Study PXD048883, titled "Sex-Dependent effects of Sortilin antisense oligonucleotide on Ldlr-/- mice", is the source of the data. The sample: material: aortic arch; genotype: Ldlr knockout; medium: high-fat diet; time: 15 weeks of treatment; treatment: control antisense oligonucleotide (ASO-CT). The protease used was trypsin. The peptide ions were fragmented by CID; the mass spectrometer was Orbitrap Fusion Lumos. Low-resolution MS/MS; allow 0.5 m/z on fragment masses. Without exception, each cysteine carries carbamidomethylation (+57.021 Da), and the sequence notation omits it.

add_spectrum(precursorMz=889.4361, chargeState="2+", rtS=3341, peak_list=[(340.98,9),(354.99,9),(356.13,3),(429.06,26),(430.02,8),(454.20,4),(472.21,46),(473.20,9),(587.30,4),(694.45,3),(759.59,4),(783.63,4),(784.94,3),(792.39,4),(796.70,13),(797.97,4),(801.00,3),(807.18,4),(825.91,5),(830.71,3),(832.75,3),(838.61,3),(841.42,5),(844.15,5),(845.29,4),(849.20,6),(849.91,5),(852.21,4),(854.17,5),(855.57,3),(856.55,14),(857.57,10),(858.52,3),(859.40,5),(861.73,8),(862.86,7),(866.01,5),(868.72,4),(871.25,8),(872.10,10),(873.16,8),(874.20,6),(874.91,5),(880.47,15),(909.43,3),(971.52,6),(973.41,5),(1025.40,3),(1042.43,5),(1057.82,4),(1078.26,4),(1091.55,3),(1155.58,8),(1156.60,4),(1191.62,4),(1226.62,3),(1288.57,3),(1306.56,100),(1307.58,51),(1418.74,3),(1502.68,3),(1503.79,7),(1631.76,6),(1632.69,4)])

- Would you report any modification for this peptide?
  No modifications to list.

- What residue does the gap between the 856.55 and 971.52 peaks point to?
  The step is 114.97; aspartate (D) has residue mass 115.03 and matches it.

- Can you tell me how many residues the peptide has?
  16 residues in total.

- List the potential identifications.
  GESSFDLADRLDPVEK
How sure: 99%

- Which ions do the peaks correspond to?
  472.21 y4
587.30 y5
856.55 y7
971.52 y8
1042.43 y9
1155.58 y10
796.70 y14++
1191.62 b11
1306.56 b12
1502.68 b14
1631.76 b15
454.20 y4-H2O
1025.40 y9-NH3
1288.57 b12-H2O
880.47 precursor-H2O++
473.20 y4 iso1
857.57 y7 iso1
1156.60 y10 iso1
1307.58 b12 iso1
1632.69 b15 iso1

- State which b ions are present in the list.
  b11, b12, b14 and b15.